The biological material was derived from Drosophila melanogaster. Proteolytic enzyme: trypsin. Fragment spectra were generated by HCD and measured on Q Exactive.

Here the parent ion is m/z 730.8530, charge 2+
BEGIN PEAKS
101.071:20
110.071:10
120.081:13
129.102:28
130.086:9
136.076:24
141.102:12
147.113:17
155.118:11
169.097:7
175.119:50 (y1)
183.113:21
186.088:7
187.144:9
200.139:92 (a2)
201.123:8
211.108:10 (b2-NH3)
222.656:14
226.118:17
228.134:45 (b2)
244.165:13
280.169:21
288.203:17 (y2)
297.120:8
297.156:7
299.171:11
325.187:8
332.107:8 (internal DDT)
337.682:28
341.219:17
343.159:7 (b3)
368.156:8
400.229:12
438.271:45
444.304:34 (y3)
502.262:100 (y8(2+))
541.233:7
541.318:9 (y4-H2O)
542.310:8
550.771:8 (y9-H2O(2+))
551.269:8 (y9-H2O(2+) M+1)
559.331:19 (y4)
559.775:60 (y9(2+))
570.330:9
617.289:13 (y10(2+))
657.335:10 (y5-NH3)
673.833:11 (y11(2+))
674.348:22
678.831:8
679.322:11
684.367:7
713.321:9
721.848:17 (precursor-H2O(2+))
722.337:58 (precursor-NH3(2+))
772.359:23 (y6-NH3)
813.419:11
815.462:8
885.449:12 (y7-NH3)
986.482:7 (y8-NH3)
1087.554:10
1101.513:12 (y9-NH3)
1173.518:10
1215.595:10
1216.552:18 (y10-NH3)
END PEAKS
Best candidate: NLDDTIDDDRLR
Probability: 99%
Chemical formula: C58H97N19O25 | Theoretical neutral mass: 1459.6903 Da | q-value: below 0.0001 | Source protein: Polyadenylate-binding protein (pAbp, P21187) | Measured neutral mass: 1459.691 Da